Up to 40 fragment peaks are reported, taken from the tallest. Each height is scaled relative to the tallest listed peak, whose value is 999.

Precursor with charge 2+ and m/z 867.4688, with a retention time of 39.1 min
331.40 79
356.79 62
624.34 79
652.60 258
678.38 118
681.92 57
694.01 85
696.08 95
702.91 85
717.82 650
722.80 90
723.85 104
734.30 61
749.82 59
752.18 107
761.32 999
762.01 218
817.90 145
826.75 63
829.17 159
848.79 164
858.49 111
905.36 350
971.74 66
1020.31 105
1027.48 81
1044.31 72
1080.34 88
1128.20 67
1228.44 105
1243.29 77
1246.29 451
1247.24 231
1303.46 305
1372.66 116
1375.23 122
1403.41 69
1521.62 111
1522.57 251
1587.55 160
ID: VLSMGPEDVKAFEALK, probability 0.99
Molecular formula: C78H128N18O24S | Precursor error: +9.3 ppm | Matched intensity: 68% | Measured neutral mass: 1732.923 Da
Interpreted peaks:
mz,ion
678.38,y6
905.36,y8
1020.31,y9
1246.29,y11
1303.46,y12
652.60,y12(2+)
717.82,y13(2+)
1521.62,y14
761.32,y14(2+)
817.90,y15(2+)
829.17,b8
1403.41,b13
1587.55,b15
1228.44,y11-18
752.18,y14-18(2+)
696.08,b7-18
858.49,parent-18(2+)
1247.24,y11 iso1

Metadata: Species: Trichococcus patagoniensis. Cells lysed by French press; 40 µg protein run briefly on SDS gel, Coomassie stained, reduced and carbamidomethylated, cut into 4 slices, in-gel trypsin digestion; nanoLC–LTQ-Orbitrap XL MS/MS. Sample details: strain: DSM 18806T; material: cells; treatment: growth at 30 °C; extract: French press lysate, in-gel tryptic digest; fraction: gel slice c. The protease used was trypsin. These are CID spectra. Expect fragment mass errors of up to 0.5 m/z.